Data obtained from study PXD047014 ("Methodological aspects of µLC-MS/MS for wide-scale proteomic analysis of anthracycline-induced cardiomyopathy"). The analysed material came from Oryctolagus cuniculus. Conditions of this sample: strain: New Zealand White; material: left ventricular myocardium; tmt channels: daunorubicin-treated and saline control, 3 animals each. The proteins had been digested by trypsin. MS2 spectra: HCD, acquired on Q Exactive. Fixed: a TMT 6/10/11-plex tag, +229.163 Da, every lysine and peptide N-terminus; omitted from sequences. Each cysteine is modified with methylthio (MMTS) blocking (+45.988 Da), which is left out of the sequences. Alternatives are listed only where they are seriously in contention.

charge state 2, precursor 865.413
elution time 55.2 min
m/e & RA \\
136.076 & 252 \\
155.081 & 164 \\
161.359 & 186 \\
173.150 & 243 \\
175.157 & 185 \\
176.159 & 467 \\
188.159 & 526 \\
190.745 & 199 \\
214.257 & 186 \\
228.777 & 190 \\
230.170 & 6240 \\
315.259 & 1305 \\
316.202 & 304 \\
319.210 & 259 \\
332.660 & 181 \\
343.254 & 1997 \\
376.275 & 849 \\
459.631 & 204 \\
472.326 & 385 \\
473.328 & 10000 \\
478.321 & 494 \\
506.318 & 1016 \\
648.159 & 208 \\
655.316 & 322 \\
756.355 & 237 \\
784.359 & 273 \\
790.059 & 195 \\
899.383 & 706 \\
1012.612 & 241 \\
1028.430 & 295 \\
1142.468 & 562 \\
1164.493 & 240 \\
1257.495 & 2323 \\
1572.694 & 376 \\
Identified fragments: 376.275 is y1 | 473.328 is y2 | 343.254 is b1 | 506.318 is b2 | 655.316 is b3 | 784.359 is b4 | 899.383 is b5 | 1028.430 is b6 | 1142.468 is b7 | 1257.495 is b8 | 315.259 is a1 | 478.321 is a2 | 136.076 is imm. Y | 230.170 is whole tag
Shortlist:
#1 LYCEDENDPK | 0.99
Formula: C68[13C]8H118N14[15N]2O25S2
Calculated mass: 1728.8105 Da
Matched intensity: 84%
Bonds covered: 9 of 9
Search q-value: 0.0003
Taxon: Oryctolagus cuniculus
Precursor neutral mass: 1728.811 Da
Order not fixed by the main ion series: none